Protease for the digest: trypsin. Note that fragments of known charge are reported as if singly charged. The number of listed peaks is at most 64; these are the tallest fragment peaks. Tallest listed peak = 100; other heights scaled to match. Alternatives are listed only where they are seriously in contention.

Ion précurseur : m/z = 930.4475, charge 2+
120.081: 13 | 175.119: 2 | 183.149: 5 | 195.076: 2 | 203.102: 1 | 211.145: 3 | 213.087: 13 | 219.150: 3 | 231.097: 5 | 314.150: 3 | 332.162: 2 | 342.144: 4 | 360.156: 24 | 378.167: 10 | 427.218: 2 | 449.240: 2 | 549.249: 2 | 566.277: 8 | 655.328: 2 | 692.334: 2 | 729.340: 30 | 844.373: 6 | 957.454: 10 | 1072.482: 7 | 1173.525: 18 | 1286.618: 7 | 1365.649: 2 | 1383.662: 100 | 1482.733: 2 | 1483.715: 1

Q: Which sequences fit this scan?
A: ETFVPLTDIDYPYMR
Confidence: 99%
Other contenders: none

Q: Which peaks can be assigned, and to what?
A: 175.12 (y1) | 566.28 (y4) | 729.34 (y5) | 844.37 (y6) | 957.45 (y7) | 1072.48 (y8) | 1173.53 (y9) | 1286.62 (y10) | 1383.66 (y11) | 692.33 (y11(2+)) | 1482.73 (y12) | 231.10 (b2) | 378.17 (b3) | 549.25 (y4-NH3) | 1365.65 (y11-H2O) | 213.09 (b2-H2O) | 360.16 (b3-H2O) | 203.10 (a2) | 183.15 (internal PL-CO) | 211.15 (internal PL) | 427.22 (internal PLTD) | 655.33 (internal PLTDID) | 120.08 (imm F)